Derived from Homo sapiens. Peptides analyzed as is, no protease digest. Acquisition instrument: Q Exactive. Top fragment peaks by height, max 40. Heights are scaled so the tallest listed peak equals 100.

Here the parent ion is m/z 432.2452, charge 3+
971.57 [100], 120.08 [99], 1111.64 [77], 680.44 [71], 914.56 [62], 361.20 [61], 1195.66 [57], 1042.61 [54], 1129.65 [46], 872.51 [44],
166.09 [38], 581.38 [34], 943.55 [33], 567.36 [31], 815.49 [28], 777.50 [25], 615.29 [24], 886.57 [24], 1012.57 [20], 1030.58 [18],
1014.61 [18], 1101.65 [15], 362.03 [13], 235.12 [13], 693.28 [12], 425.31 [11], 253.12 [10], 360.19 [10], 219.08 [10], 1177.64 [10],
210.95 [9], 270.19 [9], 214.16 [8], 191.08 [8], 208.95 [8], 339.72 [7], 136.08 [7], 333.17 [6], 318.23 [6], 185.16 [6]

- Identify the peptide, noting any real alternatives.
  - VPRTILPHGASF [secure]

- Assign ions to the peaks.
  y1 166.09, y2 253.12, y6 615.29, y11 1195.66, b5 567.36, b6 680.44, b7 777.50, b8 914.56, b9 971.57, b10 1042.61, b11 1129.65, y11-18 1177.64, b11-18 1111.64, a8 886.57, a11 1101.65, int. PH 235.12, int. PRTIL 581.38

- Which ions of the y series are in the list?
  y1, y2, y6 and y11.

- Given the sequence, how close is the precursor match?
  Calculated m/z 432.2471 implies an error of -4.3 ppm.

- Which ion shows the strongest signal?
  m/z 971.57 corresponds to b9, i.e. the first 9 residues (VPRTILPHG), charge 1+.